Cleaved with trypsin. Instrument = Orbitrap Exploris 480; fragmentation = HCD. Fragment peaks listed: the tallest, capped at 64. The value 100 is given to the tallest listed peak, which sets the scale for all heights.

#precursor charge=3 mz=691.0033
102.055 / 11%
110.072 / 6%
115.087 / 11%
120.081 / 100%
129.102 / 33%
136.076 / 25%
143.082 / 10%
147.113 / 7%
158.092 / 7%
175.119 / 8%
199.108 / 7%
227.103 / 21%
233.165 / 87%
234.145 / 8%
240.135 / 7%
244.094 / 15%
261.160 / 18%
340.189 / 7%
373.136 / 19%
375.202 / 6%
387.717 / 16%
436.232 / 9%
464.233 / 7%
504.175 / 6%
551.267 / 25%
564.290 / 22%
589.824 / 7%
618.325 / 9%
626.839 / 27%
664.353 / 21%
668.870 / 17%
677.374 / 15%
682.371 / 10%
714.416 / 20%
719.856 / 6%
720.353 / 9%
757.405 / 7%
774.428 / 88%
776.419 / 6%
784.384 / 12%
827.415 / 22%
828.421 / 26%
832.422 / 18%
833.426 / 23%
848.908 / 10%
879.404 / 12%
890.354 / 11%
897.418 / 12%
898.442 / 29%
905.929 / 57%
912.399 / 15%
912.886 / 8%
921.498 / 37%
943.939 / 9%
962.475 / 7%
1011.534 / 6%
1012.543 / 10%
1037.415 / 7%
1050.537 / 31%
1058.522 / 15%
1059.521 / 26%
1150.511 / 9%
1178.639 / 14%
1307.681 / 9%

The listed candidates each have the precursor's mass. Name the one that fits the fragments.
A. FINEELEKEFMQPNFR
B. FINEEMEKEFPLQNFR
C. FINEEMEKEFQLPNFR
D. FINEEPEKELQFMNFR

(B)
Matching b and y ions: 9 for A, 19 for B, 17 for C and 9 for D.

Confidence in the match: high
Explained peaks:
ion	m/z
imm(E)	102.055
imm(F)	120.081
y1-17	158.092
y1	175.119
a2	233.165
internal NE	244.094
b2	261.160
internal NEE	373.136
b3	375.202
y6^2	387.717
y3	436.232
internal NEEM	504.175
y4	564.290
y9^2	589.824
y5	677.374
y11^2	719.856
y11^2 M+1	720.353
y6-17	757.405
y6	774.428
y12^2	784.384
y13^2	848.908
y14-17^2	897.418
y14^2	905.929
y7	921.498
y15^2	962.475
y8	1050.537
b9	1150.511
y9	1178.639
y10	1307.681
Probably co-isolated: AAEDKFGLPEIAYISTESK/3 at m/z 690.36, with b2 143.082, y1 147.113, y2 234.145, y4 464.233, y5 551.267, y6 664.353, y7 827.415, b8 832.422, y9 1011.534, b10 1058.522